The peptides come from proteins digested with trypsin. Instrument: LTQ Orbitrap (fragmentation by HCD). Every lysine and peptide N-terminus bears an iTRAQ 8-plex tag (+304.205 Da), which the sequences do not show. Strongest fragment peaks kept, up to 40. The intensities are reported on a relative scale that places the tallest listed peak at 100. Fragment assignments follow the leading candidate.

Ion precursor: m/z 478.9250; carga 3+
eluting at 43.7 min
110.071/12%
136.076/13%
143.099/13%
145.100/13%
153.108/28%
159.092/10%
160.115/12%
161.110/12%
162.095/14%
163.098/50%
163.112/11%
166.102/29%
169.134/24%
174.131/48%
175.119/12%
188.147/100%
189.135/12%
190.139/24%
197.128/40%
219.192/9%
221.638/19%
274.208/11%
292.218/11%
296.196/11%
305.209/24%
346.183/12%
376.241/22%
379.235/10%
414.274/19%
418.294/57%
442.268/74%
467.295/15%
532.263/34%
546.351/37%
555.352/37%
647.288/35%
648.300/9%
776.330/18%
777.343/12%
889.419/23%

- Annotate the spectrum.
  175.119 [y_1 +R] | 346.183 [y_3 +NG] | 532.263 [y_4 +W] | 647.288 [y_5 +D] | 776.330 [y_6 +E] | 889.419 [y_7 +L] | 418.294 [b_1 +I] | 546.351 [b_2 +Q] | 159.092 [imm(W)] | 305.209 [intact tag]

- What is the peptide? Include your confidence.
  IQLEDWNGR - 99%

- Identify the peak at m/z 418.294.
  Peak at m/z 418.294, assigned b_1: the first residue (I), charge 1+.

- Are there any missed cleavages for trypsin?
  No missed cleavages.